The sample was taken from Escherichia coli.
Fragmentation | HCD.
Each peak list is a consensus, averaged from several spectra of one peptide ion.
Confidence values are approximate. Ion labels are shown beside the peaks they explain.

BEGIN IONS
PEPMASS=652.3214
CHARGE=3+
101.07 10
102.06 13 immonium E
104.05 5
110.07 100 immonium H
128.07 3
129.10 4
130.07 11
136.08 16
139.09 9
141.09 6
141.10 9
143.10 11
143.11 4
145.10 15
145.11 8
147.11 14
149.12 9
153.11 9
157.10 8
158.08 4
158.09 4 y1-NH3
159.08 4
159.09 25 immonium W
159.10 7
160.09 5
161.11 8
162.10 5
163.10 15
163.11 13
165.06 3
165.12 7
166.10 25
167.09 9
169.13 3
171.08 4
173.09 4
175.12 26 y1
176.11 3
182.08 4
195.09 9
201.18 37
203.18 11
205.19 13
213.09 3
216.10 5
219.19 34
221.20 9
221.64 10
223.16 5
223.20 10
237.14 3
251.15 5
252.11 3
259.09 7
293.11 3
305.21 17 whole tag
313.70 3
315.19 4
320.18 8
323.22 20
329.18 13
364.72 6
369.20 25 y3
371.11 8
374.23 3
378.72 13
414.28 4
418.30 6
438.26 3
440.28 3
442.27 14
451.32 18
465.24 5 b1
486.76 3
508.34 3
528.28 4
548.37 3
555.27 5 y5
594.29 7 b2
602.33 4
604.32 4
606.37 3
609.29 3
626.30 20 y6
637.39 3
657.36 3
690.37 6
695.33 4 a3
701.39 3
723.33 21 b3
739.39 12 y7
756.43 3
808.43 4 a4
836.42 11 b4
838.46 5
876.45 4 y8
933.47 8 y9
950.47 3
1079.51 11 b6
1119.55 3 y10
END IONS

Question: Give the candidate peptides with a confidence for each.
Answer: [iTRAQ8plex]-C[Carbamidomethyl]EEIWGHLAADGHR
Match confidence: almost certain

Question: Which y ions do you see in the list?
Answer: y1, y3, y5, y6, y7, y8, y9 and y10.

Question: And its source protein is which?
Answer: ATP-dependent RNA helicase RhlB (rhlB, P0A8J8), residues 269 to 282.

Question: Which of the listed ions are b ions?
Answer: b1, b2, b3, b4 and b6.